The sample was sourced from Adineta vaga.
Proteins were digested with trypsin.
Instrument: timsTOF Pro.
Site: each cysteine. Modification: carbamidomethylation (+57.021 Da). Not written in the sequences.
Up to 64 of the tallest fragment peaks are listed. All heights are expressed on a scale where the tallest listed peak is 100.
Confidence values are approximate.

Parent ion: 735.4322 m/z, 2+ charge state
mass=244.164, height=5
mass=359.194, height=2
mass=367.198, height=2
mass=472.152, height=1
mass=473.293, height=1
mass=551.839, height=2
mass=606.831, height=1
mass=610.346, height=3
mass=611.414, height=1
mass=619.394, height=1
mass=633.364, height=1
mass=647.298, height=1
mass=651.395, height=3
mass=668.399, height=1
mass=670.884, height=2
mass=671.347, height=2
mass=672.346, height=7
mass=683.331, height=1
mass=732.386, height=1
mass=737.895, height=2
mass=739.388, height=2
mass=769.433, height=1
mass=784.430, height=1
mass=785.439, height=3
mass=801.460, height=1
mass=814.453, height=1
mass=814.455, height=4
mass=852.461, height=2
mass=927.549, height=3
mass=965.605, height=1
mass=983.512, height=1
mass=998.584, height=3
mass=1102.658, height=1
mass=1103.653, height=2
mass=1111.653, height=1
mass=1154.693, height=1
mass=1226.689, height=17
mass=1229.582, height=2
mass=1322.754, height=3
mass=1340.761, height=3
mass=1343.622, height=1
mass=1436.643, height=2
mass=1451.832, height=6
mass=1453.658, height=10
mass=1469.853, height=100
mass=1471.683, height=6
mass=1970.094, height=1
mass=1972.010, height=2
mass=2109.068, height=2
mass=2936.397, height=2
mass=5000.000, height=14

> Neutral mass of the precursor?
1468.850 Da, found by subtracting 1.00728 from the m/z and multiplying the difference by 2.

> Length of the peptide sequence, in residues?
The peptide is 13 residues long.

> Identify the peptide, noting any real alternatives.
RIVPGQYLAIDPK
Match probability: 0.90
Alternatives: none in contention

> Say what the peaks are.
1469.853: prec; 1226.689: b11; 244.164: y2; 814.455: b7; 927.549: b8; 998.584: b9; 651.395: b6; 359.194: y3; 801.460: y7-H2O; 1111.653: b10
Looks chimeric with: KPLITDLALHYGK/2 at m/z 734.93, with 367.198: y3; 668.399: b6; 965.605: b9; 1102.658: b10; 1322.754: b12; 1340.761: y12